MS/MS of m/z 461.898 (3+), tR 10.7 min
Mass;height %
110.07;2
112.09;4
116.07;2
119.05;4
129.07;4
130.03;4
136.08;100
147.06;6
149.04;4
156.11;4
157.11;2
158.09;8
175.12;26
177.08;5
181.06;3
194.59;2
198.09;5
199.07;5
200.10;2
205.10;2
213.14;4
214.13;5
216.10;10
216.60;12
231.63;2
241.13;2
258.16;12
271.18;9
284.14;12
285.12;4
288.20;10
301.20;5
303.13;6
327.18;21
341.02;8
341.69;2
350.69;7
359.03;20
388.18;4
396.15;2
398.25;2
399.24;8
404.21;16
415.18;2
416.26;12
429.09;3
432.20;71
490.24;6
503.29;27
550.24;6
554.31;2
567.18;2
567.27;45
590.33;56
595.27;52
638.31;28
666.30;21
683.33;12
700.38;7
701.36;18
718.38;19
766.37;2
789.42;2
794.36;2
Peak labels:
immonium R-NH3: 112.09
immonium Y: 136.08
y1-H2O: 157.11
y1-NH3: 158.09
y1: 175.12
int(QS-H2O): 198.09
int(AQ): 200.10
int(QS): 216.10
b3 2+: 216.60
b2-NH3: 241.13
b2: 258.16
y2-NH3: 271.18
int(QSS-H2O): 285.12
y2: 288.20
int(QSS): 303.13
y6-H2O 2+: 350.69
y3-H2O: 398.25
y3-NH3: 399.24
a3: 404.21
b3-NH3: 415.18
y3: 416.26
b3: 432.20
y4: 503.29
a4: 567.27
y5: 590.33
b4: 595.27
a5: 638.31
b5: 666.30
y6-H2O: 700.38
y6-NH3: 701.36
y6: 718.38
a6: 766.37
y7: 789.42
b6: 794.36
Sequence: RTC(+71.04)YAQSSQIR (90%)
Modified residues: propionamide on C3; Elemental formula: C56H94N20O19S; Calculated monoisotopic mass: 1382.6725 Da; Matched intensity: 79%; Backbone bonds with an ion: 9 of 10

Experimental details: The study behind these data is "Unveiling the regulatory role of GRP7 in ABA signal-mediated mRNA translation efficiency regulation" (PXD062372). Species: Arabidopsis thaliana. Proteins were cut into peptides with trypsin. Tandem mass spectra were obtained by HCD.